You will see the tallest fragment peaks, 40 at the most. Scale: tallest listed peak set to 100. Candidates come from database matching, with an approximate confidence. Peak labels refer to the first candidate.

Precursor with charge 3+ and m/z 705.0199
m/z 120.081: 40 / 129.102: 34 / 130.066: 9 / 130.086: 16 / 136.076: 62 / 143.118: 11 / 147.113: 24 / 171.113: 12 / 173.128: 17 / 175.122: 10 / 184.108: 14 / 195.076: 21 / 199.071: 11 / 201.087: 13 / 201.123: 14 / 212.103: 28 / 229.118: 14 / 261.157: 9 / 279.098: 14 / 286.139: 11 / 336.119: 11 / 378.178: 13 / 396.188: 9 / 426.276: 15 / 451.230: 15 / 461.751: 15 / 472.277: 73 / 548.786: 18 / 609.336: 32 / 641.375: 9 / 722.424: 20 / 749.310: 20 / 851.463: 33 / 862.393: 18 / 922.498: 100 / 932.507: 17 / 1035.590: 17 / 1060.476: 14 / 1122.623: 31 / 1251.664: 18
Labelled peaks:
mz,ion
129.102,y1-H2O
130.086,y1-NH3
136.076,immonium Y
143.118,internal GL-CO
147.113,y1
171.113,internal GL
173.128,internal SI-CO
184.108,a2
195.076,b2-NH3
201.087,internal AE
201.123,internal SI
212.103,b2
229.118,internal S(+27.99)I
279.098,internal YD
286.139,internal DGL
336.119,internal YDG
396.188,b4-H2O
451.230,internal AEIH
461.751,y8^2
472.277,y4
609.336,y5
722.424,y6
749.310,b7
851.463,y7
862.393,b8
922.498,y8
1035.590,y9
1122.623,y10
1251.664,y11
Ranking: {"NPTTYDGLESIAEIHPS(+27.99)IK": 0.85, "none of these": 0.15}
PTMs: formylation on S17
Chemical formula: C93H145N23O33
Theoretical neutral mass: 2112.0375 Da
Precursor mass error: +0.2 ppm
Matched intensity: 81%
Bond coverage: 11 of 18
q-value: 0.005
Measured neutral mass: 2112.038 Da

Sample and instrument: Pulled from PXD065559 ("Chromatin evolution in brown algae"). Sample conditions: organism: Undaria pinnatifida; medium: Provasoli enriched seawater; extract: acid-extracted histones, in-gel trypsin digest; method: Orbitrap Astral, data-dependent acquisition. Cleaved with trypsin. Peptide fragmentation: HCD.